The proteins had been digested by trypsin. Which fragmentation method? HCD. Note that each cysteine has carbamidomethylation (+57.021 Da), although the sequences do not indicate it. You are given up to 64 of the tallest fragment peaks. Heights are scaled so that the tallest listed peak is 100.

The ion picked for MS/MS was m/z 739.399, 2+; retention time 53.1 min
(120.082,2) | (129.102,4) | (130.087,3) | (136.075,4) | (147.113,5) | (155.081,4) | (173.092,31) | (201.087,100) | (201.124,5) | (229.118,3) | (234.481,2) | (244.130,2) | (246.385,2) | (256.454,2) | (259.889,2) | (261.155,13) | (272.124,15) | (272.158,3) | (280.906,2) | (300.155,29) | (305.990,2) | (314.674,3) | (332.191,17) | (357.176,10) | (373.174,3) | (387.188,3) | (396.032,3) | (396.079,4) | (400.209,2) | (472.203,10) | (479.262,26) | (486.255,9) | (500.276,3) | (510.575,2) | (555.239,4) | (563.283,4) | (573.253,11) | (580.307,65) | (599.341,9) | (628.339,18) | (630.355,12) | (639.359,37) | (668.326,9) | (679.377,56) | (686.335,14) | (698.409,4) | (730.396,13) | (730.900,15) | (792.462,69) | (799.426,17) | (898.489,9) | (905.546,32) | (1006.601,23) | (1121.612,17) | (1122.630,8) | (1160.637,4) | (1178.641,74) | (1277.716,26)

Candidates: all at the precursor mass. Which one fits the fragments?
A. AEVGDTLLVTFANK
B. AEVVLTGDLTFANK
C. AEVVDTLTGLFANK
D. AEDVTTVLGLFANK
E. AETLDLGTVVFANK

A.

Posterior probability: 0.99
Interpreted peaks:
m/z 120.082: Imm-F
m/z 129.102: y1-H2O+
m/z 130.087: y1-NH3+
m/z 147.113: y1+
m/z 173.092: a2+
m/z 201.087: b2+
m/z 201.124: VT internal
m/z 229.118: EV internal
m/z 244.130: y2-NH3+
m/z 261.155: y2+
m/z 272.124: VGD internal
m/z 272.158: a3+
m/z 300.155: b3+
m/z 332.191: y3+
m/z 357.176: b4+
m/z 373.174: VGDT internal
m/z 387.188: GDTL internal
m/z 472.203: b5+
m/z 479.262: y4+
m/z 555.239: b6-H2O+
m/z 563.283: y5-NH3+
m/z 573.253: b6+
m/z 580.307: y5+
m/z 630.355: y12-H2O++
m/z 639.359: y12++
m/z 668.326: b7-H2O+
m/z 679.377: y6+
m/z 686.335: b7+
m/z 730.396: precursor-H2O++
m/z 730.900: precursor-H2O++ M+1
m/z 792.462: y7+
m/z 799.426: b8+
m/z 898.489: b9+
m/z 905.546: y8+
m/z 1006.601: y9+
m/z 1121.612: y10+
m/z 1160.637: y11-H2O+
m/z 1178.641: y11+
m/z 1277.716: y12+